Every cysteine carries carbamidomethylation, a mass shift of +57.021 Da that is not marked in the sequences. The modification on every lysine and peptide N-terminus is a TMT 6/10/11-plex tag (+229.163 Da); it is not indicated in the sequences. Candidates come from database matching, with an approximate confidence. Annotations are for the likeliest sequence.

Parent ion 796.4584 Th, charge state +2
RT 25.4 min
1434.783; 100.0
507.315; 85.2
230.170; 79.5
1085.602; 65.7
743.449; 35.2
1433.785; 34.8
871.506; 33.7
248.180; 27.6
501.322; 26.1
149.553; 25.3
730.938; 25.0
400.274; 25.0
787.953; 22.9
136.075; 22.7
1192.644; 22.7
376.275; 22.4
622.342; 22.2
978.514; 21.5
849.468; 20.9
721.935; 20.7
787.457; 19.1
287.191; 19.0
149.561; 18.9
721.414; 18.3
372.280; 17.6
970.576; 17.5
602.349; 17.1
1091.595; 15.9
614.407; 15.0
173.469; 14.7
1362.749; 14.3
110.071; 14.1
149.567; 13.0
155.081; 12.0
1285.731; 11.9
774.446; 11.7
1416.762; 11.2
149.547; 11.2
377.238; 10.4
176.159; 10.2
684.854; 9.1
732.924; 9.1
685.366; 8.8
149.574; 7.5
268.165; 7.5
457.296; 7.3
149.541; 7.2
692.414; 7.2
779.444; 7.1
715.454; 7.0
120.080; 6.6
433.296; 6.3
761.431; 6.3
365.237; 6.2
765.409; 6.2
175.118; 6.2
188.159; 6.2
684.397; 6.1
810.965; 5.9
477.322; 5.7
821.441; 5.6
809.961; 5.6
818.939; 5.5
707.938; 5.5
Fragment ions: whole tag = 230.17 | b1 = 287.19 | a2 = 372.28 | b2 = 400.27 | b3 = 501.32 | y2 = 507.32 | b4 = 614.41 | y3 = 622.34 | a5 = 715.45 | y4 = 721.41 | b9++ = 721.94 | b5 = 743.45 | parent-H2O++ = 787.46 | parent-NH3++ = 787.95 | y5 = 849.47 | b6 = 871.51 | b7 = 970.58 | y6 = 978.51 | b8 = 1085.60 | y7 = 1091.60 | y8 = 1192.64
Top hit: GLTLEQVDKM
Conf.: 0.99
PTMs: only the fixed ones
Molecular formula: C64[13C]8H124N14[15N]2O21S
Precursor mass error: -2.2 ppm
Backbone bonds with an ion: 9 of 9
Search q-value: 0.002
Protein match: Putative transporter protein (CTHT_0019260, G0S312)
Observed mass: 1590.902 Da
Termini: one end was not made by the enzyme

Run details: The sample under study is from Thermochaetoides thermophila. The sample: strain: CGMCC 3.17990; material: mycelium; medium: CCM medium; time: 3 days growth; temperature: 30, 50 and 55 °C mixed in one TMT set; fraction: 18. Proteins were cut into peptides with trypsin. Peptides were fragmented with HCD and the spectra were recorded on Q Exactive Plus.